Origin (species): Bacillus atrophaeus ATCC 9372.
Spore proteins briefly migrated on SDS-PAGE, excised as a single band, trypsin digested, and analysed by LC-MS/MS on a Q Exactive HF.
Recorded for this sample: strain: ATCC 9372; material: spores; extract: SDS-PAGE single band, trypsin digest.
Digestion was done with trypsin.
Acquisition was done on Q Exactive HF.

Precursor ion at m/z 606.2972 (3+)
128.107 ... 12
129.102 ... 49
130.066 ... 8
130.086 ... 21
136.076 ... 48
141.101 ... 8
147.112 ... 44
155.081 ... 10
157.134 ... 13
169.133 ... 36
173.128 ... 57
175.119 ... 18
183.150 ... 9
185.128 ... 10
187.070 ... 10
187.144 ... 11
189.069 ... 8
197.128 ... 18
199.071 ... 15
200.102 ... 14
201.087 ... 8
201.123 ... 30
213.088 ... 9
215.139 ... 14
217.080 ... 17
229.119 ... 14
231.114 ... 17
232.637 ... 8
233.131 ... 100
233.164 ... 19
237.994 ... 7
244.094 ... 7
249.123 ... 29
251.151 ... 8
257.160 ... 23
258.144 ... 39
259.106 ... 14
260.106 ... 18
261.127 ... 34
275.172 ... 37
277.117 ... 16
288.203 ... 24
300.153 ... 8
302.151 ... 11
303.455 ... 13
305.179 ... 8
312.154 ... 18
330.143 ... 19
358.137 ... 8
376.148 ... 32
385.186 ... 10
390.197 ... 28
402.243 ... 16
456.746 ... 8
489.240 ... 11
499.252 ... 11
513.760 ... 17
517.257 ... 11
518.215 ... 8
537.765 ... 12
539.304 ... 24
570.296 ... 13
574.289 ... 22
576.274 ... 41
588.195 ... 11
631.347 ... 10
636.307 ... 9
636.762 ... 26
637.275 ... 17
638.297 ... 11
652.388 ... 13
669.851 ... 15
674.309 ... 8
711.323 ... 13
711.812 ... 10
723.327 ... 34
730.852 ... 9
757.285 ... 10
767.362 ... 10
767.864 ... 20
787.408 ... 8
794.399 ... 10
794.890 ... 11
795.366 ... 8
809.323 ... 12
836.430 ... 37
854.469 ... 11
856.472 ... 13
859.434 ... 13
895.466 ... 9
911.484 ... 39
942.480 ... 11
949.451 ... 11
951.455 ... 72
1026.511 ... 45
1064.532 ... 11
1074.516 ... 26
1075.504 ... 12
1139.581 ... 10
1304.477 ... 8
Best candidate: EFAMGAALN[Deamidated]GMALHGGLR (0.99)
Calculated monoisotopic mass: 1815.8760 Da
Mass error: -3.4 ppm
Bond coverage: 11 of 17
From protein: Transketolase (BATR1942_06975, A0ABM5LWU4)
Residues: 411-428
Species: Bacillus atrophaeus
Marked peaks: y1 at 175.119; y2 at 288.203; y4 at 402.243; y5 at 539.304; y6 at 652.388; y8 at 854.469; y9 at 911.484; y10 at 1026.511; y10^2 at 513.760; y11 at 1139.581; y11^2 at 570.296; y14^2 at 669.851; b2 at 277.117; b2-H2O at 259.106; b3-H2O at 330.143; b5-H2O at 518.215; a2 at 249.123